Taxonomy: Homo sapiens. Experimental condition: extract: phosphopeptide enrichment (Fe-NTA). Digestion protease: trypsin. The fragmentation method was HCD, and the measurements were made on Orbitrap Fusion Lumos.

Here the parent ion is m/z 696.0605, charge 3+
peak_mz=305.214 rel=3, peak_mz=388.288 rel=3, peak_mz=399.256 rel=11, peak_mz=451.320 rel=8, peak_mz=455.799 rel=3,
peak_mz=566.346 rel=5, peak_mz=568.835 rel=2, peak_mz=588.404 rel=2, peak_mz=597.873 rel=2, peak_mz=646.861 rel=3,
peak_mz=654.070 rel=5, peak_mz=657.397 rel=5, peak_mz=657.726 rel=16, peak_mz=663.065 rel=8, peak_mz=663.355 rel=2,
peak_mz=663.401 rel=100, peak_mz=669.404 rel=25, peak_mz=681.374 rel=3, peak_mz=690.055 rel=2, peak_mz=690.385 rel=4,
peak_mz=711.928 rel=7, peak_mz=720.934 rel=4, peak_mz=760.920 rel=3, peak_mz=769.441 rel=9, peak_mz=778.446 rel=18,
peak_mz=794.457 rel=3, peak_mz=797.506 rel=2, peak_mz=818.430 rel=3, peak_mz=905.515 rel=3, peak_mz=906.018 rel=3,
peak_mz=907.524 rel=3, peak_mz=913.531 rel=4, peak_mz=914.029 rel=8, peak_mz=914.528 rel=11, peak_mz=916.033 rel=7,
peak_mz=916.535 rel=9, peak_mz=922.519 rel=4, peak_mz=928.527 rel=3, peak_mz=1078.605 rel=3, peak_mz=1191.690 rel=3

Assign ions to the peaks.
305.214 = tag ion, 399.256 = b4-H3PO4^2, 451.320 = y1, 455.799 = b5-H3PO4^2, 566.346 = y2, 597.873 = b8-H3PO4^2, 646.861 = b8^2, 663.401 = precursor-H3PO4^3, 681.374 = y3, 690.055 = precursor-H2O^3, 690.385 = precursor-NH3^3, 711.928 = b10-H3PO4^2, 760.920 = b10^2, 769.441 = b11-H3PO4^2, 794.457 = y4, 797.506 = b4-H3PO4, 818.430 = b11^2, 922.519 = y5, 1078.605 = y7, 1191.690 = y8

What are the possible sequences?
[TMTpro]-RRPT[Phospho]LGVQLDDK[TMTpro], confident, 99%

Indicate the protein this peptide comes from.
THO complex subunit 5 (THOC5, Q13769), residues 325 to 336.